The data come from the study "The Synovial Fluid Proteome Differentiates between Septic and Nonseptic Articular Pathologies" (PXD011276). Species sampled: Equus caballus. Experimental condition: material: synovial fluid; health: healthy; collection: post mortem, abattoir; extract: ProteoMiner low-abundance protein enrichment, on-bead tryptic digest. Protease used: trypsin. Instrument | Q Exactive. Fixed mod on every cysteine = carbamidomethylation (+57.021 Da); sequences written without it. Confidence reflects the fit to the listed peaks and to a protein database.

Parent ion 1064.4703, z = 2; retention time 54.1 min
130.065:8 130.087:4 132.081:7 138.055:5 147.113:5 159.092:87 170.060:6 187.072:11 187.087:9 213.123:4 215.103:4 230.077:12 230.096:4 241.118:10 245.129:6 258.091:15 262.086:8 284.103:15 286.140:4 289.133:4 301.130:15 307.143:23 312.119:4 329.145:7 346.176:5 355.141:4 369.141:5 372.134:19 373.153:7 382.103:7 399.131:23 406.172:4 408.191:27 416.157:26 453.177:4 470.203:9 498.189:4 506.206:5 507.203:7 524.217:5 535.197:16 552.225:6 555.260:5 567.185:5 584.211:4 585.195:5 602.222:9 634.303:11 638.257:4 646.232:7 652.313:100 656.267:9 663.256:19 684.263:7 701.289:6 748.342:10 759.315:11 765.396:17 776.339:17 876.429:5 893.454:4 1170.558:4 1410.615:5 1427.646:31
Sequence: GEWNDVPCNYQLPFTCK (secure, 99%)
Elemental formula: C94H134N24O29S2; Theoretical neutral mass: 2126.9190 Da; Error: +3.3 ppm; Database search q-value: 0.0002; From protein: Aggrecan core protein (ACAN, F7C3C6); Location: 2560-2576; Organism: Equus caballus; Neutral mass: 2126.926 Da
Marked peaks: 130.087 -> y1-NH3, 147.113 -> y1, 159.092 -> imm W, 187.072 -> b2, 215.103 -> int DV, 230.077 -> int ND, 230.096 -> int PC-CO, 245.129 -> int PF, 258.091 -> int PC, 262.086 -> int TC, 289.133 -> y2-H2O, 301.130 -> int WN, 307.143 -> y2, 329.145 -> int NDV, 346.176 -> int PFT, 355.141 -> b3-H2O, 372.134 -> int PCN, 373.153 -> b3, 406.172 -> int NYQ, 408.191 -> y3, 416.157 -> int WND, 506.206 -> int PFTC, 535.197 -> int PCNY, 555.260 -> y4, 584.211 -> b5-H2O, 585.195 -> b5-NH3, 602.222 -> b5, 634.303 -> y5-H2O, 652.313 -> y5, 663.256 -> int PCNYQ, 684.263 -> b6-NH3, 701.289 -> b6, 765.396 -> y6, 776.339 -> int PCNYQL, 876.429 -> y7-NH3, 893.454 -> y7, 1170.558 -> y9, 1410.615 -> y11-NH3, 1427.646 -> y11